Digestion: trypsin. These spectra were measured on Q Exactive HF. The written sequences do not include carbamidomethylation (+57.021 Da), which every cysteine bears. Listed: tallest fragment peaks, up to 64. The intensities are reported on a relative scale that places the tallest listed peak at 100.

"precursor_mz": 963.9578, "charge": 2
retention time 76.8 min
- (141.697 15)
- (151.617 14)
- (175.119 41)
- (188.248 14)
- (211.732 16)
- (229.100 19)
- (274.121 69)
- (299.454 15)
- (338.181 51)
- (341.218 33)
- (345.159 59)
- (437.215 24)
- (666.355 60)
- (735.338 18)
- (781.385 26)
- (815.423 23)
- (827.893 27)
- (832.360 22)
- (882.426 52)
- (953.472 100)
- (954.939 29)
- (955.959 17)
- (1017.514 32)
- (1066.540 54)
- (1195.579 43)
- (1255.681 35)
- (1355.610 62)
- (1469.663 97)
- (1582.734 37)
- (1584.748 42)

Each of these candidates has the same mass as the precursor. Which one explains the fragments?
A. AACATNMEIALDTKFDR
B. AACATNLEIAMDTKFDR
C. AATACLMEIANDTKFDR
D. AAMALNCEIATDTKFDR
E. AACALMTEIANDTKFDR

Option D: AAMALNCEIATDTKFDR.

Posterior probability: 0.99
Ion assignments:
ion	m/z
y1	175.119
y3	437.215
y5	666.355
y6	781.385
y7	882.426
y8	953.472
y9	1066.540
y10	1195.579
y11	1355.610
y12	1469.663
y12^2+	735.338
y13	1582.734
b3	274.121
b4	345.159
precursor-H2O^2+	954.939